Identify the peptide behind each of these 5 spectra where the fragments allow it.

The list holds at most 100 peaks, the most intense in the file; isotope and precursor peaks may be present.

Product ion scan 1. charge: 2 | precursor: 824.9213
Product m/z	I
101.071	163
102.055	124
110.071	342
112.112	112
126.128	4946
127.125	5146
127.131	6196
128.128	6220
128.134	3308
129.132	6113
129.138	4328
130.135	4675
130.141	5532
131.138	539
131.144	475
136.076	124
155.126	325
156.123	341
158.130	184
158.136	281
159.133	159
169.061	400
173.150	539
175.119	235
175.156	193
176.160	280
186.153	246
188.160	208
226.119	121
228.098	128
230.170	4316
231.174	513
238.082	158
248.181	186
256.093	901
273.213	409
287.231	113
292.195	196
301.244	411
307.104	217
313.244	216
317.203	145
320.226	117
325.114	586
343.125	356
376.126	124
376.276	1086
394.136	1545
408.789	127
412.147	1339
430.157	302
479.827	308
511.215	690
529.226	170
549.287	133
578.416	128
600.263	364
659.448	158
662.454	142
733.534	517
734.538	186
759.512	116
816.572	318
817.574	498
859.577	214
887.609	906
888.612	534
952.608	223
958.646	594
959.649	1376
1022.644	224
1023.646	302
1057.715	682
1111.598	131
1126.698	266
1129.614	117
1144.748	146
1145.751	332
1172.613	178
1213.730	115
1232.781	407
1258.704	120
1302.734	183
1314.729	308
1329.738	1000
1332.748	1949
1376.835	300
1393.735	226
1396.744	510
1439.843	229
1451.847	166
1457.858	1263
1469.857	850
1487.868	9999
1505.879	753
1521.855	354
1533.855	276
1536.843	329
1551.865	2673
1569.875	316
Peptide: (+42.01)-S(+79.97)GSSSVAAM(+15.99)K(+229.16)K(+229.16), favoured; alternatively (+42.01)-SGS(+79.97)SSVAAM(+15.99)K(+229.16)K(+229.16), outside chance
From protein: Guanine nucleotide-binding protein G(I)/G(S)/G(O) subunit gamma-5 (GNG5, P63218) | Species: Homo sapiens
Labelled peaks (first sequence):
m/z 126.128: tag reporter
m/z 127.125: tag reporter
m/z 127.131: tag reporter
m/z 128.128: tag reporter
m/z 128.134: tag reporter
m/z 129.132: tag reporter
m/z 129.138: tag reporter
m/z 130.135: tag reporter
m/z 130.141: tag reporter
m/z 131.138: tag reporter
m/z 131.144: tag reporter
m/z 169.061: b2-H3PO4+
m/z 230.170: cleaved tag
m/z 231.174: cleaved tag iso1
m/z 256.093: b3-H3PO4+
m/z 343.125: b4-H3PO4+
m/z 376.276: y1+
m/z 430.157: b5-H3PO4+
m/z 529.226: b6-H3PO4+
m/z 600.263: b7-H3PO4+
m/z 733.534: y2+
m/z 734.538: y2+ iso1
m/z 816.572: y3-CH4SO+
m/z 887.609: y4-CH4SO+
m/z 888.612: y4-CH4SO+ iso1
m/z 958.646: y5-CH4SO+
m/z 1022.644: y5+
m/z 1057.715: y6-CH4SO+
m/z 1144.748: y7-CH4SO+
m/z 1439.843: y10+

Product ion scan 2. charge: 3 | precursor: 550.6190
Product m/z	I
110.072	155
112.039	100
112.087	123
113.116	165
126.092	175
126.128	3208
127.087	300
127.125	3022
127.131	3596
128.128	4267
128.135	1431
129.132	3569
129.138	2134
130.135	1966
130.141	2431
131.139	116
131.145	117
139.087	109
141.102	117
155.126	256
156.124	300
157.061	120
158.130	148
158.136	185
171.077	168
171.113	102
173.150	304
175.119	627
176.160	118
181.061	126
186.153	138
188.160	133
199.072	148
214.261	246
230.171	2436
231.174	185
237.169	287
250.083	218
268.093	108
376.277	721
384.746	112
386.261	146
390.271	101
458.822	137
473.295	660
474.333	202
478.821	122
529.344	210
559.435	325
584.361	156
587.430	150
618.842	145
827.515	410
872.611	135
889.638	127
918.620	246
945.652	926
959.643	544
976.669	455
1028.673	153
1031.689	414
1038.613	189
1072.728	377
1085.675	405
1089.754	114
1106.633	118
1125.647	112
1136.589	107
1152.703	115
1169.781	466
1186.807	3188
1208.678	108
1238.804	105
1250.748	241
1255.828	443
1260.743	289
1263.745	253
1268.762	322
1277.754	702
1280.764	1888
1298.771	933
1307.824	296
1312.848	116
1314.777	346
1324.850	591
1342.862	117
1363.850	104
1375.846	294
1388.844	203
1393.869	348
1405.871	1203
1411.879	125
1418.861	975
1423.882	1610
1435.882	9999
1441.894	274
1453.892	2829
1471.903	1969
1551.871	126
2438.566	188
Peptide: (+42.01)-S(+79.97)SS(+79.97)PLSK(+229.16)K(+229.16)R, favoured; alternatively (+42.01)-SS(+79.97)S(+79.97)PLSK(+229.16)K(+229.16)R, outside chance
From protein: Ubiquitin-like modifier-activating enzyme 1 (UBA1, P22314) | Species: Homo sapiens
Labelled peaks (first sequence):
m/z 112.087: imm(R-NH3)
m/z 126.128: tag reporter
m/z 127.125: tag reporter
m/z 127.131: tag reporter
m/z 128.128: tag reporter
m/z 128.135: tag reporter
m/z 129.132: tag reporter
m/z 129.138: tag reporter
m/z 130.135: tag reporter
m/z 130.141: tag reporter
m/z 131.139: tag reporter
m/z 131.145: tag reporter
m/z 175.119: y1+
m/z 199.072: b2-H3PO4+
m/z 230.171: cleaved tag
m/z 231.174: cleaved tag iso1
m/z 872.611: y3-NH3+
m/z 889.638: y3+
m/z 959.643: y4-NH3+
m/z 976.669: y4+
m/z 1072.728: y5-NH3+
m/z 1089.754: y5+
m/z 1169.781: y6-NH3+
m/z 1186.807: y6+
m/z 1255.828: y7-H3PO4+
m/z 1342.862: y8-H3PO4+

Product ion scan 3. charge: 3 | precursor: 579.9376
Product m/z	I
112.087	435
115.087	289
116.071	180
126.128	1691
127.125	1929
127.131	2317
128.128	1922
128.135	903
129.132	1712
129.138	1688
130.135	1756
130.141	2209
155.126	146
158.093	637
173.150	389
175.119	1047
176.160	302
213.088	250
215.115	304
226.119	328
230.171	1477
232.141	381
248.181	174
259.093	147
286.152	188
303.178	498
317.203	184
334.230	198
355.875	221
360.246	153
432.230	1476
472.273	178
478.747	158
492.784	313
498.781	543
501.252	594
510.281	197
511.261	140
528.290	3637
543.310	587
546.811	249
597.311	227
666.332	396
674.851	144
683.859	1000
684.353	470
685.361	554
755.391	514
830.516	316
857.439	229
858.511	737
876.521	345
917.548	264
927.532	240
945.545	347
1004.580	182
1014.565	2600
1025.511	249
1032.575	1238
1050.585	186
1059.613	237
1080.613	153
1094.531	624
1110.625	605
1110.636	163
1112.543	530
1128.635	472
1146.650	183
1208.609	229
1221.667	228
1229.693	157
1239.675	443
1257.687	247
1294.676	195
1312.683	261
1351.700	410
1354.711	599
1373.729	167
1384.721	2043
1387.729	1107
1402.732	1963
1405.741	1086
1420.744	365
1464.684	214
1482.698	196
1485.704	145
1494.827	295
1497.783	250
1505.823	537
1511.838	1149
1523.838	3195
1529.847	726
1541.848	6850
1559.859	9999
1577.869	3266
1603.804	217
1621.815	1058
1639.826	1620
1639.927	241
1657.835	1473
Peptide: (+229.16)-SDS(+79.97)K(+229.16)SS(+79.97)PQAGR, favoured; alternatively (+229.16)-SDSK(+229.16)S(+79.97)S(+79.97)PQAGR, outside chance
From protein: F-actin-uncapping protein LRRC16A (CARMIL1, Q5VZK9) | Species: Homo sapiens
Labelled peaks (first sequence):
m/z 112.087: imm(R-NH3)
m/z 126.128: tag reporter
m/z 127.125: tag reporter
m/z 127.131: tag reporter
m/z 128.128: tag reporter
m/z 128.135: tag reporter
m/z 129.132: tag reporter
m/z 129.138: tag reporter
m/z 130.135: tag reporter
m/z 130.141: tag reporter
m/z 158.093: y1-NH3+
m/z 175.119: y1+
m/z 215.115: y2-NH3+
m/z 230.171: cleaved tag
m/z 232.141: y2+
m/z 286.152: y3-NH3+
m/z 303.178: y3+
m/z 317.203: b1+
m/z 432.230: b2+
m/z 478.747: b4++
m/z 501.252: b3-H3PO4+
m/z 511.261: y5-NH3+
m/z 528.290: y5+
m/z 597.311: y6-H3PO4+
m/z 858.511: b4-H3PO4+
m/z 945.545: b5-H3PO4+
m/z 1025.511: b5-H2O+
m/z 1112.543: b6-H3PO4+
m/z 1208.609: y9-H3PO4+

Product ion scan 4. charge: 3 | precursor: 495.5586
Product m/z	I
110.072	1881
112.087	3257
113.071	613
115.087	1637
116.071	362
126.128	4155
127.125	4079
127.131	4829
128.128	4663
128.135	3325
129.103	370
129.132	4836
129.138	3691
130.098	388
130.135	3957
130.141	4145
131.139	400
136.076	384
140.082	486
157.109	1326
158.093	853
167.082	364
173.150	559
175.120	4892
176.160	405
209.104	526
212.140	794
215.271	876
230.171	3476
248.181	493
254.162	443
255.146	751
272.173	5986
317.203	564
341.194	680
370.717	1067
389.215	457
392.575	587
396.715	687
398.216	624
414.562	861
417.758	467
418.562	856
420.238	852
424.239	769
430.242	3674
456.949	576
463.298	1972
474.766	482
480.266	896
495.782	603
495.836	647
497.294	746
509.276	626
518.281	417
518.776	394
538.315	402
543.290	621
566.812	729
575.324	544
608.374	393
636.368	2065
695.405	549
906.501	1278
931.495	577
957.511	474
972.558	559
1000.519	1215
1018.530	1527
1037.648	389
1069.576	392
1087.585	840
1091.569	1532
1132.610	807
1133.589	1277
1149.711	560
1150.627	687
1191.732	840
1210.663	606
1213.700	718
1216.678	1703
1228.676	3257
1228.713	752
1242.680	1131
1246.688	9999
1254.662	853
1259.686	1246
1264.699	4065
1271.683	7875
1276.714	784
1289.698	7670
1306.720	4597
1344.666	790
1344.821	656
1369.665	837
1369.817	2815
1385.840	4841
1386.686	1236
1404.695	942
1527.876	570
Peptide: (+229.16)-SYRS(+79.97)SRS(+79.97)PR, uncertain; alternatively (+229.16)-SYRSS(+79.97)RS(+79.97)PR, outside chance
From protein: Bcl-2-associated transcription factor 1 (BCLAF1, Q9NYF8) | Species: Homo sapiens
Labelled peaks (first sequence):
m/z 112.087: imm(R-NH3)
m/z 126.128: tag reporter
m/z 127.125: tag reporter
m/z 127.131: tag reporter
m/z 128.128: tag reporter
m/z 128.135: tag reporter
m/z 129.132: tag reporter
m/z 129.138: tag reporter
m/z 130.135: tag reporter
m/z 130.141: tag reporter
m/z 131.139: tag reporter
m/z 136.076: imm(Y)
m/z 157.109: y1-H2O+
m/z 158.093: y1-NH3+
m/z 175.120: y1+
m/z 230.171: cleaved tag
m/z 254.162: y2-H2O+
m/z 255.146: y2-NH3+
m/z 272.173: y2+
m/z 317.203: b1+
m/z 341.194: y3-H3PO4+
m/z 396.715: b5-H3PO4++
m/z 474.766: b6-H3PO4++
m/z 480.266: b2+
m/z 497.294: y4-H3PO4+
m/z 608.374: a3+
m/z 636.368: b3+

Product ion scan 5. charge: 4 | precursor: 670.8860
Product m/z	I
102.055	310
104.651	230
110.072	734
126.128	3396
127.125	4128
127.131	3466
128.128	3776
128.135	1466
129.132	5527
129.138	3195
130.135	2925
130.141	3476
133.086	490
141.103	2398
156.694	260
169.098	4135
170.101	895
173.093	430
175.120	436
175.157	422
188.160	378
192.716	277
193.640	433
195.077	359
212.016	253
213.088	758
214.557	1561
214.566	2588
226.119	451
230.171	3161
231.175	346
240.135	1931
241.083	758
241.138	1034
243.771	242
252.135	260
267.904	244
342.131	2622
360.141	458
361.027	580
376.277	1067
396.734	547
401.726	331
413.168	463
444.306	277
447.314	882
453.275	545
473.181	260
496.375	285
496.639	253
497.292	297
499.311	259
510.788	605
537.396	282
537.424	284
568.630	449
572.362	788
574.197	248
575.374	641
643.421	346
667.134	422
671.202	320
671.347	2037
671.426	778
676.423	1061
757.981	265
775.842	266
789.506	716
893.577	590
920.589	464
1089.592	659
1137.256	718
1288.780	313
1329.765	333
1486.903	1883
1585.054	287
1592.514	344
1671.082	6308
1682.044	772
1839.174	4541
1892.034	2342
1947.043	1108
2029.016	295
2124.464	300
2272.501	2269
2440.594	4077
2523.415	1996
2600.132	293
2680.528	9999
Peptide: (+229.16)-RYPSSISSSPQK(+229.16)DLTQAK(+229.16), probable
Modifications: a TMT 6/10/11-plex tag on the N-terminus, a TMT 6/10/11-plex tag on K12 and a TMT 6/10/11-plex tag on K18 | Bonds covered: 8 of 17 | From protein: Ubiquitin-associated protein 2-like (UBAP2L, Q14157) | Species: Homo sapiens
Labelled peaks:
m/z 126.128: tag reporter
m/z 127.125: tag reporter
m/z 127.131: tag reporter
m/z 128.128: tag reporter
m/z 128.135: tag reporter
m/z 129.132: tag reporter
m/z 129.138: tag reporter
m/z 130.135: tag reporter
m/z 130.141: tag reporter
m/z 193.640: b1++
m/z 230.171: cleaved tag
m/z 231.175: cleaved tag iso1
m/z 376.277: y1+
m/z 401.726: b5-H2O++
m/z 447.314: y2+
m/z 510.788: b7++
m/z 575.374: y3+
m/z 676.423: y4+
m/z 789.506: y5+
m/z 1089.592: b8-H2O+
m/z 1486.903: y9+
m/z 1892.034: b13+
m/z 2680.528: precursor+

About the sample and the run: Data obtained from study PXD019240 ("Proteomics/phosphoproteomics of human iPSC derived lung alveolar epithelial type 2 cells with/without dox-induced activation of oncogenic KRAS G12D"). Sample origin: Homo sapiens. Digestion: trypsin. Measured on Q Exactive HF-X. These are deconvoluted peaks, so an ion of higher charge, the precursor included, can appear at its 1+ m/z.